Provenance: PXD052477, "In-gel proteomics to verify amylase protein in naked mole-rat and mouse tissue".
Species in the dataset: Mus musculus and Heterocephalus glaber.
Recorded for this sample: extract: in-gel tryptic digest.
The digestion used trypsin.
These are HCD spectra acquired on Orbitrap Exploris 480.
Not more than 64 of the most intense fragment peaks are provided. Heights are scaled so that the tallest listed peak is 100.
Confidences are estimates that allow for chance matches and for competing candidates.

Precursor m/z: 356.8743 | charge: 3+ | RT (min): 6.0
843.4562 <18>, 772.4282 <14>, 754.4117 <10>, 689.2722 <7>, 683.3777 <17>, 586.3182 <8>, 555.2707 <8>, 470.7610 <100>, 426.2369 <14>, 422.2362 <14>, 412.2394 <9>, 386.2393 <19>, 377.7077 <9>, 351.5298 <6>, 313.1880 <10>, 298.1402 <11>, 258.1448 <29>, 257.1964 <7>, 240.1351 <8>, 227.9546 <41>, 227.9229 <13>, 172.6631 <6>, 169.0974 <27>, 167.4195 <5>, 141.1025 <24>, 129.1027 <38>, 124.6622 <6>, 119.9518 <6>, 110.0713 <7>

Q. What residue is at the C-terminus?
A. That is alanine (A).

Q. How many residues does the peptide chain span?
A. Peptide length = 10 residues.

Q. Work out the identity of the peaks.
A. y3 258.1448; y4 386.2393; y7 772.4282; y8 843.4562; y8++ 422.2362; y9++ 470.7610; b4 426.2369; b5 555.2707; b6 683.3777; y3-H2O 240.1351; y6-H2O++ 313.1880; y7-H2O 754.4117; y7-H2O++ 377.7077; internal PA-CO 141.1025; internal PA 169.0974; internal KK 257.1964; internal PAE 298.1402

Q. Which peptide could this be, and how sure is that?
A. KPAEEKKPAA - high, 99%

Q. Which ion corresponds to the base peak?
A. Ion y9++ is the peak at m/z 470.7610: the last 9 residues (PAEEKKPAA), charge 2+.

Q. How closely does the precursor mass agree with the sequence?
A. m/z (calc) = 356.8731; error = +3.3 ppm.